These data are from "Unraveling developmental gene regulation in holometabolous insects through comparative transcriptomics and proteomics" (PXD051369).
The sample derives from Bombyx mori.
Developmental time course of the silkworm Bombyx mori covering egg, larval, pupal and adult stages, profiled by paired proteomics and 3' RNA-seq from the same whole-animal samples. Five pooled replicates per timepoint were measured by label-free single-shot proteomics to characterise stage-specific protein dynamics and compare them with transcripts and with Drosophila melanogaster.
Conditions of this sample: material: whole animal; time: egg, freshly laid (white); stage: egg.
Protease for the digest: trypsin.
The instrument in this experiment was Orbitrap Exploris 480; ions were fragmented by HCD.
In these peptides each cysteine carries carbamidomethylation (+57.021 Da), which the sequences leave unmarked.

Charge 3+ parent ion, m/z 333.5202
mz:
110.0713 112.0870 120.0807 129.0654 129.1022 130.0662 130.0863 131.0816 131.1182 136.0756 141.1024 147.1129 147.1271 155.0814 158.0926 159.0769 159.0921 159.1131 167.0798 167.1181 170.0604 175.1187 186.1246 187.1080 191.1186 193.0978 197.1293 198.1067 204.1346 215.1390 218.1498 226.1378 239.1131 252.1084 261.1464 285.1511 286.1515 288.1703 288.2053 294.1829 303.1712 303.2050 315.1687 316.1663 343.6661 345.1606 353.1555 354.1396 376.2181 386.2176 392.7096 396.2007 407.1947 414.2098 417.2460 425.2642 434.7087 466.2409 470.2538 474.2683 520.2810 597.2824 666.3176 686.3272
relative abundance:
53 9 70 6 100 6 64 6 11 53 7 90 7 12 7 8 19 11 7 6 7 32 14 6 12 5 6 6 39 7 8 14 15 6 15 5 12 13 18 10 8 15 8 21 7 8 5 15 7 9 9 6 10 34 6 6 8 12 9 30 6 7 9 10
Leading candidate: LTHNMVVGK [0.99]
Modified residues: none
Elemental formula: C43H75N13O12S
Monoisotopic mass: 997.5379 Da
Intensity explained: 41%
Cleavages seen: 6 of 8
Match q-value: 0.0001
Residues the ladder does not order: L1-T2, H3-N4
Annotated peaks: 110.0713 = H immonium, 129.1022 = y1-H2O, 130.0863 = y1-NH3, 147.1129 = y1, 186.1246 = y2-H2O, 187.1080 = y2-NH3, 197.1293 = b2-H2O, 204.1346 = y2, 215.1390 = b2, 303.2050 = y3, 345.1606 = internal NMV, 353.1555 = internal THN, 392.7096 = y7^2, 466.2409 = b4, 597.2824 = b5